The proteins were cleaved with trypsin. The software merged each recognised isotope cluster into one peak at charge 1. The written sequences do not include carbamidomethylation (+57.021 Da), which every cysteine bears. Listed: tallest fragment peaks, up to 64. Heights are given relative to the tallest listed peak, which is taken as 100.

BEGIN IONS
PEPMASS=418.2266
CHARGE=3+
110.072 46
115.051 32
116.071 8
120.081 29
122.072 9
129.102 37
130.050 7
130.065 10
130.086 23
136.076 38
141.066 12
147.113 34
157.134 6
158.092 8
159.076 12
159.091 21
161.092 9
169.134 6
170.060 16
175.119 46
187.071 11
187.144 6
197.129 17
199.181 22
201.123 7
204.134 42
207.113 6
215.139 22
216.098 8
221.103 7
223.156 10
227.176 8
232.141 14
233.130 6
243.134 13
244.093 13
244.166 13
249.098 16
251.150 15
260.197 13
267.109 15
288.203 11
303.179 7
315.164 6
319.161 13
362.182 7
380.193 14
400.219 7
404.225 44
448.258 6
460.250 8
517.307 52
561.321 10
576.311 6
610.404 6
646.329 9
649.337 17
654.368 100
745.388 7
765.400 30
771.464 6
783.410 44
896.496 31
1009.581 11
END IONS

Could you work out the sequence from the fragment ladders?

From precursor m/z 418.2266 and charge 3+, the neutral mass comes to 1251.658 Da.

y series, read from the C-terminus, beginning at water plus a proton (19.018):
y1 175.119: +156.101 = R
y2 303.179: +128.060 = Q
y3 404.225: +101.046 = T
y4 517.307: +113.082 = L/I
y5 654.368: +137.061 = H
y6 783.410: +129.042 = E
y7 896.496: +113.086 = L/I
y8 1009.581: +113.085 = L/I
End of the y ladder to MH+: 243.08 = a gap that may be D + Q, or E + N, or G + W (this step gives no order)

b ladder as read from the N-terminus, with a proton (1.007) as the base:
b? 115.051: +114.044 = a gap consistent with N, or G + G
b? 244.093: +129.042 = E

From these steps alone: <114.044>ELLEHLTQR. Each L may be isoleucine.

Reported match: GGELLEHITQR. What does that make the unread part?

GG weighs 114.043, for the gap of 114.044.
The peptide's calculated mass is 1251.657 Da.

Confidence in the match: secure
Assignments:
* 654.368 = y5
* 517.307 = y4
* 175.119 = y1
* 110.072 = H immonium
* 783.410 = y6
* 404.225 = y3
* 115.051 = b2
* 896.496 = y7
* 765.400 = y6-H2O
* 215.139 = internal-IT
* 199.181 = internal-LL-CO
* 197.129 = internal-IT-H2O
* 249.098 = internal-EH-H2O
* 251.150 = internal-HI
* 267.109 = internal-EH
* 380.193 = internal-LEH
* 243.134 = internal-EL
* 244.093 = b3
* 159.076 = internal-GE-CO
* 1009.581 = y8
* 187.071 = internal-GE
* 223.156 = internal-HI-CO
* 227.176 = internal-LL
* 158.092 = y1-NH3
* 216.098 = a3
* 303.179 = y2
* 362.182 = internal-LEH-H2O
* 187.144 = internal-IT-CO